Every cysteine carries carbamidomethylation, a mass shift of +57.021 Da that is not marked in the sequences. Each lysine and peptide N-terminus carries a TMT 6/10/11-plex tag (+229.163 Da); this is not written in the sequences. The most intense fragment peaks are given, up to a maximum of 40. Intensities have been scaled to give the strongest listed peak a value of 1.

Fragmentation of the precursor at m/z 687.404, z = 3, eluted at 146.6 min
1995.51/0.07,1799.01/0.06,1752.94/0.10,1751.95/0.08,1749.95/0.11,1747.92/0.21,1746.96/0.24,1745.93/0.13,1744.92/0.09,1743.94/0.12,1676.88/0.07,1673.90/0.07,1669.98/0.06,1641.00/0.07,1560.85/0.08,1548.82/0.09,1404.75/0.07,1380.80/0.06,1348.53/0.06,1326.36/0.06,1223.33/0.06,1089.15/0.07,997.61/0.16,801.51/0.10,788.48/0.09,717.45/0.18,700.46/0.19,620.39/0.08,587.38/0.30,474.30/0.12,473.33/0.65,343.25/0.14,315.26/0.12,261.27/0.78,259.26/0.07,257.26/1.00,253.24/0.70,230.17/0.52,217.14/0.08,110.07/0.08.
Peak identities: 473.33 y2 +PK, 620.39 y3 +F, 717.45 y4 +P, 788.48 y5 +A, 343.25 b1 +L, 474.30 b2 +M, 587.38 b3 +L, 700.46 b4 +I, 801.51 b5 +T, 997.61 b7-NH3, 315.26 a1, 230.17 whole tag
Putative IDs:
1) LMLITGREEAPFPK | 99%
Mods: only the fixed ones | Elemental formula: C89[13C]8H160N20[15N]2O24S | Monoisotopic mass: 2059.1906 Da | Bonds covered: 9 of 13 | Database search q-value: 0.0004 | Measured neutral mass: 2059.190 Da | Order not fixed by the main ion series: G6-E9, P13-K14

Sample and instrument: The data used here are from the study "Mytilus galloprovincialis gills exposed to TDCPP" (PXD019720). The origin of the sample is Mytilus galloprovincialis. Sample conditions: run type: fraction series; material: gills; mixed conditions: control, solvent control (acetone) and TDCPP 10 µg/L at 7 and 28 days; extract: high pH reversed-phase peptide fraction; fraction: fraction 7. The proteins underwent trypsin digestion. Instrument = LTQ Orbitrap Elite.